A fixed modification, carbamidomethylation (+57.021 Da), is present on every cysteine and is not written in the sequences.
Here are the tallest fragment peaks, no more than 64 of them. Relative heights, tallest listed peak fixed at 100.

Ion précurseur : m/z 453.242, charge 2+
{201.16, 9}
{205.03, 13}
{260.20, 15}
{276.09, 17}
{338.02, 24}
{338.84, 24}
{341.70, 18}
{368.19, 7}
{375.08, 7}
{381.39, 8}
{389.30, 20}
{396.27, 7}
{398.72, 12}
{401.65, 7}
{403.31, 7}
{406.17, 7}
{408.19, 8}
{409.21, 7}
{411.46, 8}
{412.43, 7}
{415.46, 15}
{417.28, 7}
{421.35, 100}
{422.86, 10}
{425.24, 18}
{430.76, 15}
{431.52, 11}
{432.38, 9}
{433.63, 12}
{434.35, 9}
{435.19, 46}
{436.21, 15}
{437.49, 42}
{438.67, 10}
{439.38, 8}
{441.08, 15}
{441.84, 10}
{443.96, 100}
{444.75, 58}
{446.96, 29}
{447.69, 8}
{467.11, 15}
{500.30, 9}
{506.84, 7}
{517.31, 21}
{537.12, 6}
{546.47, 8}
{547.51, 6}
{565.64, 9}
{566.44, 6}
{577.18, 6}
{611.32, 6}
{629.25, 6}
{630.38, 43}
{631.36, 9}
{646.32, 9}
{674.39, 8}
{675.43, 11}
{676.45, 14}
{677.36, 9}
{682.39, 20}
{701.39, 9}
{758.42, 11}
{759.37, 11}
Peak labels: b2 = 205.03, y2 = 260.20, b3 = 276.09, y3 = 389.30, precursor-H2O^2 = 443.96, y4-NH3 or b5-NH3 = 500.30, y4 = 517.31, b6-NH3 = 629.25, y5 = 630.38, y5+i = 631.36, b6 = 646.32, y6 = 701.39, y7 = 758.42, b7 = 759.37
ID: M(ox)GALQELK
Confidence: very high
PTMs: oxidation on M1; Chemical formula: C38H68N10O13S; Matched intensity: 28%; Observed mass: 904.469 Da; Cleavage: one end was not made by the enzyme; Residues the ladder does not order: none

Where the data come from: Experimental condition: run type: standard; material: synthetic tryptic peptide pool. Measured on Orbitrap Fusion ETD (CID). Low-resolution MS/MS; allow 0.5 m/z on fragment masses. Origin: chemical peptide synthesis.